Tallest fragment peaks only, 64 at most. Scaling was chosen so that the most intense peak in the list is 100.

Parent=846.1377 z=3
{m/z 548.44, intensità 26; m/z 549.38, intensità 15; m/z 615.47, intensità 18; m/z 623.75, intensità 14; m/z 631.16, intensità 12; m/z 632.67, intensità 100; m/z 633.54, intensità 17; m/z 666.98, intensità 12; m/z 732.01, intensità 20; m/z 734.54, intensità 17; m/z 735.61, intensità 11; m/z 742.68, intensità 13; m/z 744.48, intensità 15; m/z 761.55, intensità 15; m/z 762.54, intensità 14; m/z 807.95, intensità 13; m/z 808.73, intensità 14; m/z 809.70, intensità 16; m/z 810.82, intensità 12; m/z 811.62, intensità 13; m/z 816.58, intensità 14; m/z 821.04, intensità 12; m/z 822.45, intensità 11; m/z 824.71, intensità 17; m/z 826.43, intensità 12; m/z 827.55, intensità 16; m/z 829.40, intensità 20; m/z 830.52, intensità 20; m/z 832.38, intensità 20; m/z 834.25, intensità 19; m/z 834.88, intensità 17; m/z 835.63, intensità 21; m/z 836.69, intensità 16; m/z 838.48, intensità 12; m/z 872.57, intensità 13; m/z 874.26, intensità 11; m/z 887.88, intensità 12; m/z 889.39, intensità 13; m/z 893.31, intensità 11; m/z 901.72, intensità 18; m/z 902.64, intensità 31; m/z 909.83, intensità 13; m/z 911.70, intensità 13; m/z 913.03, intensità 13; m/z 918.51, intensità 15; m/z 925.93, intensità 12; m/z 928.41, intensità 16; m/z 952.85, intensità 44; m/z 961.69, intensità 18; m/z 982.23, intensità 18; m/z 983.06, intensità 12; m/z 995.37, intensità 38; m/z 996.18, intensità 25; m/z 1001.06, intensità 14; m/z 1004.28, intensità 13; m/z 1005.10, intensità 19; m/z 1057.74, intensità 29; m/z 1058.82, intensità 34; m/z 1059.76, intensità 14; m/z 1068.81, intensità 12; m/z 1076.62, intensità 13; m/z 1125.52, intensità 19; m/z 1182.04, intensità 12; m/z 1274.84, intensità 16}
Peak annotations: b9++ at 632.67 | b15++ at 995.37 | y8 at 1057.74 | y4 at 548.44 | y5 at 734.54 | b5-NH3 at 744.48 | b5 at 761.55 | b18++ at 1182.04 | b16++ at 1068.81
Peptide: (tmtpro)-QGSLATC(cam)QLSEPLLWFILR
How sure: tentative
Close rivals: -
Precursor neutral mass: 2535.391 Da

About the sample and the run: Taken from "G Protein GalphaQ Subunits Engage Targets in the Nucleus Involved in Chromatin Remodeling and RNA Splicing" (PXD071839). The sample under study is from Homo sapiens. Sample details: strain: HEK293A; material: cells; extract: streptavidin pulldown of biotinylated proteins; multiplexed conditions: Galphaq(Q209L)-TurboID, Galphaq(wild type)-TurboID, TurboID-CaaX control. The proteins underwent trypsin digestion. Mass spectrometer: Orbitrap Fusion. Fragmentation method: CID. Fragment masses are of low resolution, good to about 0.5 m/z.